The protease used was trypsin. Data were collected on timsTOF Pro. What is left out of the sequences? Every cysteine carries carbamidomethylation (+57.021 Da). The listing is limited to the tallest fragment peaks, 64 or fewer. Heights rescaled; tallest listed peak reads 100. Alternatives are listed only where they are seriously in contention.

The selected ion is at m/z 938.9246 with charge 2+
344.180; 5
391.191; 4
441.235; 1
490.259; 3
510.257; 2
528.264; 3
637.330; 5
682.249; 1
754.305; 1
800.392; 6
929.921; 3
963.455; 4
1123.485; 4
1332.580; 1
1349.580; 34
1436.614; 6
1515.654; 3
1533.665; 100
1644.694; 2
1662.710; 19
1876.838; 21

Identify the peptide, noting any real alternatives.
TLEPSPECYYFVESR [99%]

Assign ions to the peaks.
[(1533.665, "y12"), (1349.580, "y10"), (1876.838, "precursor"), (1662.710, "y13"), (800.392, "y6"), (1436.614, "y11"), (637.330, "y5"), (344.180, "b3"), (1123.485, "y8"), (391.191, "y3"), (963.455, "y7"), (929.921, "precursor-H2O^2"), (490.259, "y4"), (1515.654, "y12-H2O"), (528.264, "b5"), (510.257, "b5-H2O"), (1644.694, "y13-H2O"), (441.235, "b4")]